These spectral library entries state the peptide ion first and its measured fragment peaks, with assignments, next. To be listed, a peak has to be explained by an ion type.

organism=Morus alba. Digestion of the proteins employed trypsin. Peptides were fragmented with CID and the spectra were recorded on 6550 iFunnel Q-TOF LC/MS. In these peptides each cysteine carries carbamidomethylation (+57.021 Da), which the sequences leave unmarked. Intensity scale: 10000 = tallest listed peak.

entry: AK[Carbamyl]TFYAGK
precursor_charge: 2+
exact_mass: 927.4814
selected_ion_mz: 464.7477
mz_array: [129.104, 204.135, 226.118, 243.144, 327.167, 343.680, 429.233, 456.229, 585.301, 686.353, 840.433, 857.439]
intensity_array: [1361, 1170, 3118, 3065, 800, 2533, 1402, 4112, 2362, 10000, 840, 969]
assignment: ["y1-H2O", "y2", "b2-NH3", "b2", "b3-NH3", "y6(2+)", "y7(2+)", "precursor-NH3(2+)", "y5", "y6", "y7-NH3", "y7"]
Reliability: 90%

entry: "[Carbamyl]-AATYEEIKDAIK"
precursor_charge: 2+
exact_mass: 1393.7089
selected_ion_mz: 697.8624
mz_array: [86.096, 115.049, 129.100, 130.085, 147.110, 186.085, 260.193, 287.138, 331.232, 428.258, 450.195, 546.275, 568.260, 688.846, 689.340, 816.485, 945.533, 1108.582, 1209.628]
intensity_array: [3469, 4836, 8292, 2050, 7582, 10000, 6260, 5706, 1932, 3058, 2656, 3922, 3803, 2986, 8760, 1853, 4154, 4097, 4626]
assignment: ["imm(L/I)", "b1", "y1-H2O", "y1-NH3", "y1", "b2", "y2", "b3", "y3", "y4-H2O", "b4", "y9-NH3(2+)", "b10(2+)", "precursor-H2O(2+)", "precursor-NH3(2+)", "y7", "y8", "y9", "y10"]
Reliability: 85%